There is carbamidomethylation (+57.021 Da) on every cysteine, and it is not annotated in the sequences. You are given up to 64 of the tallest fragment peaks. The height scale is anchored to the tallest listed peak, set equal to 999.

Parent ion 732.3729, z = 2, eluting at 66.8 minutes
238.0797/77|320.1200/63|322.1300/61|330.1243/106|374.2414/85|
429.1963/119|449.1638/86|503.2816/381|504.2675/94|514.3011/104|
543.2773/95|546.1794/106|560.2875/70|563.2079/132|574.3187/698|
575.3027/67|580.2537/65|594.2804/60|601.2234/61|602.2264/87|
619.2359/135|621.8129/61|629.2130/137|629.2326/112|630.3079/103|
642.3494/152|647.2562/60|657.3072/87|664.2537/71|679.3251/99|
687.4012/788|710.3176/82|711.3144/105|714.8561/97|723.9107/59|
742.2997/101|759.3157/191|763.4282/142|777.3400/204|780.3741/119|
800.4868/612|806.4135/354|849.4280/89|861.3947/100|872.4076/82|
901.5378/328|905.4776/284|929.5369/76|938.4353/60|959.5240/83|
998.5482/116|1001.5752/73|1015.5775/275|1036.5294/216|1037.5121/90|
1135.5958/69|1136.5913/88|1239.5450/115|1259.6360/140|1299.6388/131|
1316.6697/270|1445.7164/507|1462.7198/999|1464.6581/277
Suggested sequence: FGNEDTLLAEINK
Confidence in the match: confident
PTMs: none | Matched intensity: 37% | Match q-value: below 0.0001 | Residues the ladder does not order: N3-D5, I11-K13
Fragment assignments: y3 374.24 | y4 503.28 | b5-NH3 546.18 | b5 563.21 | y5 574.32 | y11-NH3++ 621.81 | b6 664.25 | y6 687.40 | b7 777.34 | y7 800.49 | b8-H2O 872.41 | y8 901.54 | y9-H2O 998.55 | y11 1259.64 | y12 1316.67

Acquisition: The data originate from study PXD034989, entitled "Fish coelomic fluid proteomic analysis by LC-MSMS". The protease here was trypsin. The peptides were measured on timsTOF Pro.